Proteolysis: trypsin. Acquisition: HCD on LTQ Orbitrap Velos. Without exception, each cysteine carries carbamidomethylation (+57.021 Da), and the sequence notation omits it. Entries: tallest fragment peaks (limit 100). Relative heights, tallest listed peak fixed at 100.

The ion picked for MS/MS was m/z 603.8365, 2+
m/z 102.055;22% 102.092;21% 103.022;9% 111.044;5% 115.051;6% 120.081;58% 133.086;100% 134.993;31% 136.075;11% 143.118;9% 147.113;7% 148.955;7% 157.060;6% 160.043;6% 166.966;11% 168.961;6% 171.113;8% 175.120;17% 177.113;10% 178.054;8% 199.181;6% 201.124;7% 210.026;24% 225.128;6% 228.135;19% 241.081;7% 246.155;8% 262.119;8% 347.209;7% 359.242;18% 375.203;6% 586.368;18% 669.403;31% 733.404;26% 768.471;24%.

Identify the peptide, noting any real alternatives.
  LGGFVM[+15.9949]NILAR, 99%

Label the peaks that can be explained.
120.081  imm. F
143.118  a2
171.113  b2
175.120  y1
228.135  b3
246.155  y2
262.119  internal GGF
347.209  a4
359.242  y3
375.203  b4
586.368  y5
669.403  y6-CH4SO
733.404  y6
768.471  y7-CH4SO

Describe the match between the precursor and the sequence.
Computed m/z 603.8368, giving -0.5 ppm error.

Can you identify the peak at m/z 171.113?
The ion observed at m/z 171.113 is b2. It represents the first 2 residues (LG), charge 1+.

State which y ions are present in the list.
y1, y2, y3, y5 and y6.